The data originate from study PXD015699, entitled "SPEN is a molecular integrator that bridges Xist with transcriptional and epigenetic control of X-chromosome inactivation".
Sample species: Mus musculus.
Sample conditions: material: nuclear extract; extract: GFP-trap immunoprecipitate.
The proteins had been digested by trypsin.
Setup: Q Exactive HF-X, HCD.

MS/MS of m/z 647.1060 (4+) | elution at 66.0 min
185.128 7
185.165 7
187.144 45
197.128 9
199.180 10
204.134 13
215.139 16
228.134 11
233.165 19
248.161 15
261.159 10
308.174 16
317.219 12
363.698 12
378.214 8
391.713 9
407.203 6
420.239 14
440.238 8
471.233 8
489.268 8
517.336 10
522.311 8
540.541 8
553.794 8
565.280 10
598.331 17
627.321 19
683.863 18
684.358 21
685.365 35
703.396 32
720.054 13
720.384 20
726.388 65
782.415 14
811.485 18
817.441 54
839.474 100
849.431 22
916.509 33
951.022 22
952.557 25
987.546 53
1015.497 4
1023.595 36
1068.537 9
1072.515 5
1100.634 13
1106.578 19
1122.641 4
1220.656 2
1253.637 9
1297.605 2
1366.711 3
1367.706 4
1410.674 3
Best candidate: TLVAHYPPVQILFEKGNLSTETK - near certain
PTMs: none | Calculated monoisotopic mass: 2584.3901 Da | Precursor mass error: +1.9 ppm | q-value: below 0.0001 | Protein: DNA mismatch repair protein Msh6 (Msh6, P54276) | Position in protein: 583-605 | Order not shown by the fragments: T1-L2, V3-H5, V9-Q10, F13-E14, G16-L18, T20-E21, T22-K23
Fragment annotation: a2 187.144; b2-H2O 197.128; b2 215.139; y2 248.161; internal-VAH 308.174; b7++ 391.713; b8++ 440.238; internal-VAHY 471.233; y9++ 489.268; b5 522.311; b10++ 553.794; y5 565.280; y11++ 627.321; y12++ 683.863; b6 685.365; b19+++ 703.396; b7 782.415; y8 849.431; y17++ 951.022; b10 1106.578; y11 1253.637; y12 1366.711; y12 isotope 1367.706
Apparently also in the isolation window: LRVNDQLIAVNGESLLGK [z=3] - y2 204.134; y3 317.219; y5 517.336; b5 598.331; b6 726.388; y8 817.441; b7 839.474; y9 916.509; b8 952.557; y10 987.546; b9 1023.595; y11 1100.634